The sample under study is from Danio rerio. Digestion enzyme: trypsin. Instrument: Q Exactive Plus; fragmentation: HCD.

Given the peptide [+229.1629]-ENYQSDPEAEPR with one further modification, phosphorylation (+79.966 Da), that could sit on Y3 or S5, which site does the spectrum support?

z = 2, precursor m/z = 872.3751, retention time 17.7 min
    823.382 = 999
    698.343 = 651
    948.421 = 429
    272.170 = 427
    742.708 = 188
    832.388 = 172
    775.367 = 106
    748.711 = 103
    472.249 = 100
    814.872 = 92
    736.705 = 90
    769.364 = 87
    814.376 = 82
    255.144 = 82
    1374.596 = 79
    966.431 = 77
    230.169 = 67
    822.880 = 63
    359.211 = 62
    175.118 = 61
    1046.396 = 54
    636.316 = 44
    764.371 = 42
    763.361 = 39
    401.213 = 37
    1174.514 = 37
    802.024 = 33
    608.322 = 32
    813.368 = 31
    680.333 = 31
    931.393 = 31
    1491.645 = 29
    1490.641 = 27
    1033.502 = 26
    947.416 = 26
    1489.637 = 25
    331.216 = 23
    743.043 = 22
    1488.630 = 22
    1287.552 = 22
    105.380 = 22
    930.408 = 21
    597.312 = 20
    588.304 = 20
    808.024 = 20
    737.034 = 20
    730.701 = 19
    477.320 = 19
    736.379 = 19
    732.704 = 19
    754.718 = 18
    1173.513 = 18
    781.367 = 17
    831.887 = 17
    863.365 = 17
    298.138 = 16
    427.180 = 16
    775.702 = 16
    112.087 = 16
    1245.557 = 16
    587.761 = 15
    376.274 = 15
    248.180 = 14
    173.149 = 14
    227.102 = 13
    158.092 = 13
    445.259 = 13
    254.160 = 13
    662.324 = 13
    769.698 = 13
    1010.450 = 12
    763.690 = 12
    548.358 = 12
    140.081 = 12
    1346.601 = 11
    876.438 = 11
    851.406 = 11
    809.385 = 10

The site turns out to be S5: [+229.1629]-ENYQS[+79.9663]DPEAEPR. With the modification on S5 there is a fit to b3 at 636.316 and b4 at 764.371; with it on Y3 there is not.

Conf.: very strong, 99%
Interpreted peaks:
* 823.38 = prec-H3PO4++
* 698.34 = y6
* 948.42 = b6-H3PO4
* 272.17 = y2
* 472.25 = y4
* 255.14 = y2-NH3
* 1374.60 = b10-H3PO4
* 230.17 = cleaved tag
* 359.21 = b1
* 175.12 = y1
* 1046.40 = b6
* 636.32 = b3
* 764.37 = b4
* 401.21 = y3
* 1174.51 = b8-H3PO4
* 608.32 = a3
* 813.37 = y7
* 680.33 = y6-H2O
* 331.22 = a1
* 1287.55 = y11-H3PO4
* 736.38 = a4
* 1173.51 = y10-H3PO4
* 863.37 = prec-H2O++
* 298.14 = internal PEA
* 427.18 = internal PEAE
* 112.09 = immonium R-NH3
* 1245.56 = b9-H3PO4
* 227.10 = internal PE
* 158.09 = y1-NH3
* 445.26 = a2
* 254.16 = y2-H2O
* 1010.45 = y9-H3PO4